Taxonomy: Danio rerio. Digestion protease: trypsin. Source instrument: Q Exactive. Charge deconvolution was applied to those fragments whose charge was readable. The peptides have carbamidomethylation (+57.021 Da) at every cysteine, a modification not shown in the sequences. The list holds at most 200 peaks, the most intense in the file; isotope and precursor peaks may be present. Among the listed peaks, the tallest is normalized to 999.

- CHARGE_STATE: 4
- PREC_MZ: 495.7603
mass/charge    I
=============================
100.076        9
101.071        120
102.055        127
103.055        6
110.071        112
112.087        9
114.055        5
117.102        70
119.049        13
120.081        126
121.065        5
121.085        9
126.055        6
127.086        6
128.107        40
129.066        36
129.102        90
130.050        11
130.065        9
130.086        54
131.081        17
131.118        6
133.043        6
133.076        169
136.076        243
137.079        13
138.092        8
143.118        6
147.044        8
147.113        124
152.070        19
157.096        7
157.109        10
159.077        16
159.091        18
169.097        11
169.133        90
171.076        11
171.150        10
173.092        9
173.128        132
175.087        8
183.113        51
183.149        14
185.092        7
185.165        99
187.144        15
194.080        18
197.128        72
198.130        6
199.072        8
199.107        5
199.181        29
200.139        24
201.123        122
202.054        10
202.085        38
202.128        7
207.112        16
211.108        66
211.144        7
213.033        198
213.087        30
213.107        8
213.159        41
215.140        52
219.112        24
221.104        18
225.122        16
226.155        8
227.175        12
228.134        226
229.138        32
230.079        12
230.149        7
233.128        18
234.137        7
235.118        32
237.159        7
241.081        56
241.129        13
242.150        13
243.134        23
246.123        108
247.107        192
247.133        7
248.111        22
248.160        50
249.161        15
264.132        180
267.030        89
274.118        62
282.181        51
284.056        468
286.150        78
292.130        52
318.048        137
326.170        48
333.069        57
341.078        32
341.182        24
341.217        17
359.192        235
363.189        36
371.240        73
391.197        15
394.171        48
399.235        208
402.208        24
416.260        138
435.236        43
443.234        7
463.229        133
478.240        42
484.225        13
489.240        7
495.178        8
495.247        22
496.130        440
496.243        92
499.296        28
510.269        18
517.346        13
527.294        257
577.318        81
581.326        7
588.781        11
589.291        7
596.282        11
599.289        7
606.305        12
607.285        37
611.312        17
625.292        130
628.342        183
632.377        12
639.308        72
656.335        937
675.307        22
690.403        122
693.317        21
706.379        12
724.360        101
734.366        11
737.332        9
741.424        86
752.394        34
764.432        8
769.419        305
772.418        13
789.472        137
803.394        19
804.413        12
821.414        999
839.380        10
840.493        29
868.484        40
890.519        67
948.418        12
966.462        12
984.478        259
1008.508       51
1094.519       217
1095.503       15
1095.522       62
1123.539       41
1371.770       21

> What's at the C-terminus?
K, that is, lysine.

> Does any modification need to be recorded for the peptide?
The answer is no.

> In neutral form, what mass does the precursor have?
1979.012 Da, where the mass equals 4 times (m/z − 1.00728).

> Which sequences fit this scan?
RELQELVQYPVEHPDK
Assignment confidence: confident

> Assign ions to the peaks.
147.113 y1 | 359.192 y3 | 625.292 y5 | 724.360 y6 | 821.414 y7 | 984.478 y8 | 606.305 y10++ | 286.150 b2 | 399.235 b3 | 527.294 b4 | 656.335 b5 | 769.419 b6 | 868.484 b7 | 129.102 y1-H2O | 130.086 y1-NH3 | 341.182 y3-H2O | 478.240 y4-H2O | 607.285 y5-H2O | 402.208 y7-H2O++ | 966.462 y8-H2O | 484.225 y8-NH3++ | 1094.519 y9-H2O | 1095.503 y9-NH3 | 510.269 b4-NH3 | 639.308 b5-NH3 | 752.394 b6-NH3 | 371.240 a3 | 499.296 a4 | 628.342 a5 | 741.424 a6 | 840.493 a7 | 169.133 internal-PV-CO | 185.092 internal-PD-CO | 185.165 internal-LV-CO | 197.128 internal-PV | 200.139 internal-VQ-CO | 213.087 internal-PD | 213.159 internal-LV | 215.140 internal-EL-CO | 225.122 internal-EL-H2O | 228.134 internal-VQ | 235.118 internal-HP | 242.150 internal-LQ | 243.134 internal-EL | 264.132 internal-QY-CO | 292.130 internal-QY | 326.170 internal-PVE | 341.217 internal-LVQ | 391.197 internal-VQY | 463.229 internal-PVEH | 675.307 internal-PVEHPD | 101.071 imm Q | 102.055 imm E | 110.071 imm H | 112.087 imm R-NH3 | 136.076 imm Y | 137.079 imm Y iso1 | 198.130 internal-PV iso1 | 229.138 internal-VQ iso1 | 1095.522 y9-H2O iso1

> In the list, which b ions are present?
b2, b3, b4, b5, b6 and b7.

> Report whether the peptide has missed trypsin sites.
1 missed, following R1.